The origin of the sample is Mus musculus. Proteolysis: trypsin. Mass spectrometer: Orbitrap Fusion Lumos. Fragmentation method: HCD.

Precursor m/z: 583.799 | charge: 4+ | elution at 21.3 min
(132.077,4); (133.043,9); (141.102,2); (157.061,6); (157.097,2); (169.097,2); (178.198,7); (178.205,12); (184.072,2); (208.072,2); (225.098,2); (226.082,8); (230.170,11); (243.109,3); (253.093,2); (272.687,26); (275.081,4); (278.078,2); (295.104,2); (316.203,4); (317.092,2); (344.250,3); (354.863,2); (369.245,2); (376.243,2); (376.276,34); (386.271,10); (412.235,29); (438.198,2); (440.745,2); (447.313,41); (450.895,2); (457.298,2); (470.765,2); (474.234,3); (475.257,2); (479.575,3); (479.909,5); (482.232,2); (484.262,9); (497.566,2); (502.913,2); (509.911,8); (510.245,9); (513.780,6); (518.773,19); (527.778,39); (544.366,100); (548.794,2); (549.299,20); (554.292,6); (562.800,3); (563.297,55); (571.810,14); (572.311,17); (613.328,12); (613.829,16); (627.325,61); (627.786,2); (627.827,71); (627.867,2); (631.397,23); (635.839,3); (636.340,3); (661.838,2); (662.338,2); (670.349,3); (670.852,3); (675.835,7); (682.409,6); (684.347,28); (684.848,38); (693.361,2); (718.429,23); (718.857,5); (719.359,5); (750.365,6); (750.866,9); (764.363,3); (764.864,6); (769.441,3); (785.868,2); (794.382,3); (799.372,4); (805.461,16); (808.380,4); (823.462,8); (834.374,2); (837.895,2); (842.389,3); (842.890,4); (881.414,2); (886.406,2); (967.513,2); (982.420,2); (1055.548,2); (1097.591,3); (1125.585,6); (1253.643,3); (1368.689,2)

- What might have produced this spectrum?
  [TMT6plex]-RPPQDGSSAQNC[Carbamidomethyl]SSSPAK[TMT6plex], 0.99

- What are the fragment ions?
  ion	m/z
y1+	376.276
y2+	447.313
y3+	544.366
y3++	272.687
y4+	631.397
y4++	316.203
y5+	718.429
y6+	805.461
b1+	386.271
b5+	823.462
b5++	412.235
b6++	440.745
b7+	967.513
b7++	484.262
b8++	527.778
b9+	1125.585
b9++	563.297
b10+	1253.643
b10++	627.325
b11++	684.347
b12++	764.363
b7-H2O++	475.257
b8-H2O++	518.773
b9-H2O++	554.292
b11-NH3++	675.835
b13-NH3++	799.372
b14-H2O++	842.389
a9+	1097.591
internal PA-CO	141.102
internal PA	169.097
internal QN	243.109
internal NC[Carbamidomethyl]	275.081
internal PPQD	438.198
imm C(cam)	133.043
whole tag	230.170
b10++ iso1	627.827
b11++ iso1	684.848
b12++ iso1	764.864
b14-H2O++ iso1	842.890

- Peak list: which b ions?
  b1, b5, b6, b7, b8, b9, b10, b11 and b12.

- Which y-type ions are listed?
  y1, y2, y3, y4, y5 and y6.